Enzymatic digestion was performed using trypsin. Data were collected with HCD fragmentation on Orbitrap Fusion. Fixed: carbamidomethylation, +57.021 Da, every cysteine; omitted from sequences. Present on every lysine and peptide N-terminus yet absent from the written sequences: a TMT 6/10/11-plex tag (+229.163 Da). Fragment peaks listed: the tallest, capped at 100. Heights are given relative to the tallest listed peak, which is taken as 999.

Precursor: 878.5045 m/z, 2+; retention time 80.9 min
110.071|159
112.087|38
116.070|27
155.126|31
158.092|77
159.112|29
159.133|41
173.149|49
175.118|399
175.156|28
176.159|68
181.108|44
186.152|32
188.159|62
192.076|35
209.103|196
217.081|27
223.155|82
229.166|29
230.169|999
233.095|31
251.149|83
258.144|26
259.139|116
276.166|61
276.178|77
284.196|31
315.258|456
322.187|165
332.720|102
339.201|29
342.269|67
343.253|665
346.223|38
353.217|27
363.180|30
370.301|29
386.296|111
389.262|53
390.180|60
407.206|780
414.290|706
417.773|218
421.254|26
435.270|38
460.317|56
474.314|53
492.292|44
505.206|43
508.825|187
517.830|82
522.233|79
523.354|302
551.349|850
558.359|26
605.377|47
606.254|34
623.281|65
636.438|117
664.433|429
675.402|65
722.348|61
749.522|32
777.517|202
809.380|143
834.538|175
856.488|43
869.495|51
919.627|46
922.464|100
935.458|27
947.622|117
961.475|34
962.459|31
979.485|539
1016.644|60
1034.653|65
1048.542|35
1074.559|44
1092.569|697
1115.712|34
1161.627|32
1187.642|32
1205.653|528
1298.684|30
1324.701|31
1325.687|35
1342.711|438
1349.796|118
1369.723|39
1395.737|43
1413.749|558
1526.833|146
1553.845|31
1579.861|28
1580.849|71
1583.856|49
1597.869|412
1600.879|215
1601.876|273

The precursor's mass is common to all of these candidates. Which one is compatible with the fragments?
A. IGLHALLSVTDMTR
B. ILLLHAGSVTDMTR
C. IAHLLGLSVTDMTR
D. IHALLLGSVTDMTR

C, IAHLLGLSVTDMTR. Matched b and y ion counts: 17 for A, 15 for B, 25 for C and 21 for D.

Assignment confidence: almost certain
Fragment annotation:
y1: 175.118
y2: 276.166
y3: 407.206
y4: 522.233
y5: 623.281
y6: 722.348
y7: 809.380
y8: 922.464
y9: 979.485
y10: 1092.569
y11: 1205.653
y12: 1342.711
y13: 1413.749
b1: 343.253
b2: 414.290
b3: 551.349
b4: 664.433
b5: 777.517
b6: 834.538
b7: 947.622
b7²⁺: 474.314
b8: 1034.653
b8²⁺: 517.830
b11: 1349.796
b11²⁺: 675.402
y1-NH3: 158.092
y2-NH3: 259.139
y3-NH3: 390.180
y4-NH3: 505.206
y5-NH3: 606.254
y9-H2O: 961.475
y9-NH3: 962.459
y10-H2O: 1074.559
y11-H2O: 1187.642
y12-H2O: 1324.701
y12-NH3: 1325.687
y13-H2O: 1395.737
b8-H2O: 1016.644
b8-H2O²⁺: 508.825
b9-H2O: 1115.712
b9-H2O²⁺: 558.359
a1: 315.258
a2: 386.296
a3: 523.354
a4: 636.438
a5: 749.522
a7: 919.627
p-H2O²⁺: 869.495
AH-CO internal: 181.108
AH internal: 209.103
TD internal: 217.081
HL-CO internal: 223.155
MT internal: 233.095
HL internal: 251.149
GLS internal: 258.144
LLG internal: 284.196
AHL internal: 322.187
HLLG internal: 421.254
AHLL internal: 435.270
H immonium: 110.071
R-NH3 immonium: 112.087
tag ion: 230.169